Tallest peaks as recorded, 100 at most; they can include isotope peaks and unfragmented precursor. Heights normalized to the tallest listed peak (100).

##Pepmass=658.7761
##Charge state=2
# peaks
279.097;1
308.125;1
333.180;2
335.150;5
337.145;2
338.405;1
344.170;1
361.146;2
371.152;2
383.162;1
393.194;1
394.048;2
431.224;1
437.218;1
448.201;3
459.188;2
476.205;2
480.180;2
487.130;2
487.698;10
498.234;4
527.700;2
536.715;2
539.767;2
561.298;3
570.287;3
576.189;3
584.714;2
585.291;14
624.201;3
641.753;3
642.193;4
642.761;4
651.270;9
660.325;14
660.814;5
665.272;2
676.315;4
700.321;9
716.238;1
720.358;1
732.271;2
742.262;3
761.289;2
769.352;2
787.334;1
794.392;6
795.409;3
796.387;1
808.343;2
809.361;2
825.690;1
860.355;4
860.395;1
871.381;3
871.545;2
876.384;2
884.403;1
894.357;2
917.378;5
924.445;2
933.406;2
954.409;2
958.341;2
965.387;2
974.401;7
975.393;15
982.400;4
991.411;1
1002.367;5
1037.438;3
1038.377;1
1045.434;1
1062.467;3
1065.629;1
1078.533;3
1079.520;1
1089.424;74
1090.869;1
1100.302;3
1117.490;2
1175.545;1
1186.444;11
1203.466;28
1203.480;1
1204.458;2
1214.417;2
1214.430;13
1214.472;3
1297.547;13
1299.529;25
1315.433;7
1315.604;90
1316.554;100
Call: LNN[Deamidated]GGC[Carbamidomethyl]DHIC[Carbamidomethyl]R
Probability correct: 0.98
Theoretical neutral mass: 1315.5398 Da | Explained intensity: 46% | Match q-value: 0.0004 | Taxon: Homo sapiens | Precursor neutral mass: 1315.538 Da | Order taken from the database: H8-I9, C10-R11
Ions assigned: 335.15: y2 | 383.16: b4-17 | 459.19: y7(2+) | 487.70: y8(2+) | 585.29: y4 | 700.32: y5 | 732.27: b7 | 860.36: y6 | 917.38: y7 | 954.41: a9 | 965.39: b9-17 | 974.40: y8 | 982.40: b9 | 1089.42: y9 | 1186.44: y10-17 | 1203.47: y10 | 1316.55: parent

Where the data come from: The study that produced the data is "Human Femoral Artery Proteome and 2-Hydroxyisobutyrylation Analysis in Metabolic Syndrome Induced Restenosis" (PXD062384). Organism of origin: Homo sapiens. The proteins were cleaved with trypsin. Spectrometer: timsTOF Pro. Note that fragments of known charge are reported as if singly charged.